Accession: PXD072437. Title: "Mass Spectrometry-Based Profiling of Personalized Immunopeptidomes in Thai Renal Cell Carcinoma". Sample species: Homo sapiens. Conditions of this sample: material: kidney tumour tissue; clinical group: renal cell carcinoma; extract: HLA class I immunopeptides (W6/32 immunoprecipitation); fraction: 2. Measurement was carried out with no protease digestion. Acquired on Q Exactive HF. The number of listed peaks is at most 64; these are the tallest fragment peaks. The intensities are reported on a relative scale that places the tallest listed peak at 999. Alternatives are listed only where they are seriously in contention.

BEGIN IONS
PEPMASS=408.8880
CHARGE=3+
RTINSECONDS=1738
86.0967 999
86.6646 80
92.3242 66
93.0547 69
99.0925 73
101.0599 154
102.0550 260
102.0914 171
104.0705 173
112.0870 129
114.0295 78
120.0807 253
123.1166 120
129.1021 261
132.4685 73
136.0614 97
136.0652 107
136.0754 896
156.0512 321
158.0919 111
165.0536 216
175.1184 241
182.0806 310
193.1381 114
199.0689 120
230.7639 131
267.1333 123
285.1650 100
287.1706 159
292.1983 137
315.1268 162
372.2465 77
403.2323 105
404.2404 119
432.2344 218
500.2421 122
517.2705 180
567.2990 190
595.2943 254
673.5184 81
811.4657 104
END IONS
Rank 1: RQFYINVER (secure, 99%)
Modifications: none | Calculated mass: 1223.6411 Da | Precursor mass error: +0.9 ppm | Explained intensity: 54% | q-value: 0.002 | Source protein: Eukaryotic initiation factor 4A-I (EIF4A1, P60842) | Location: 247-255 | Protein's organism: Homo sapiens | Measured neutral mass: 1223.642 Da | Residues the ladder does not order: R1-Q2, V7-E8
Matched peaks: immonium L/I 86.10 | immonium Y 136.08 | immonium E 102.06 | b4 595.29 | immonium F 120.08 | y1 175.12 | b3 432.23 | a4 567.30 | y4 517.27 | immonium R-NH3 112.09 | y4-NH3 500.24 | a3 404.24 | y1-NH3 158.09 | y3 403.23 | b2 285.17